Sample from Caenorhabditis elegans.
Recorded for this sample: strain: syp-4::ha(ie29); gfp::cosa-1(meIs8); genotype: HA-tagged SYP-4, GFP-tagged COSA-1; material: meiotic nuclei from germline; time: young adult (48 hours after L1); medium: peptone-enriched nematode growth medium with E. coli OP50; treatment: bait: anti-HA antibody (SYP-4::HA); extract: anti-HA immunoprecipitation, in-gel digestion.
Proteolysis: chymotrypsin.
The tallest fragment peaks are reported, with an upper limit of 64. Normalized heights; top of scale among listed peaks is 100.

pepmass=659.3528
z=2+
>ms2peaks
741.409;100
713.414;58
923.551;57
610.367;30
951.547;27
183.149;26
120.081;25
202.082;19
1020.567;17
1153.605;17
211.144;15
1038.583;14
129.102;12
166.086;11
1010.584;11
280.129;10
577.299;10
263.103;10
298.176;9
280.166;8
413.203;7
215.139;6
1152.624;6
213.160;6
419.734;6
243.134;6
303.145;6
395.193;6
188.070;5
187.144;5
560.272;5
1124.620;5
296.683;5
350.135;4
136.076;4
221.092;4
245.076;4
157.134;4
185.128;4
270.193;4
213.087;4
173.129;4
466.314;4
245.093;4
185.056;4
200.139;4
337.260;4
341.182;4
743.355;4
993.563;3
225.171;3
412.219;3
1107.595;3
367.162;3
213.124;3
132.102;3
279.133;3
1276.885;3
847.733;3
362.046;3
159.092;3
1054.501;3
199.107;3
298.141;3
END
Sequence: RLPVSGMPISNF
Estimated confidence: 99%
Other possibilities: -
Modifications: none
Bond coverage: 8 of 11
Protein: Calponin-homology (CH) domain-containing protein (fln-1, U4PBJ9)
Species: Caenorhabditis elegans
Specificity: one end was not made by the enzyme
Peaks accounted for:
  741.409 b7
  713.414 a7
  923.551 a9
  610.367 b6
  951.547 b9
  183.149 LP-CO internal
  120.081 immonium F
  202.082 SN internal
  1020.567 b10-H2O
  211.144 LP internal
  1038.583 b10
  166.086 y1
  1010.584 a10
  280.129 y2
  577.299 y5
  263.103 y2-NH3
  298.176 PIS internal
  280.166 PIS-H2O internal
  1152.624 b11
  419.734 b8 2+
  560.272 y5-NH3
  1124.620 a11
  296.683 b6-H2O 2+
  350.135 y3-NH3
  270.193 b2
  466.314 b4
  341.182 PVSG internal
  412.219 PISN internal
  367.162 y3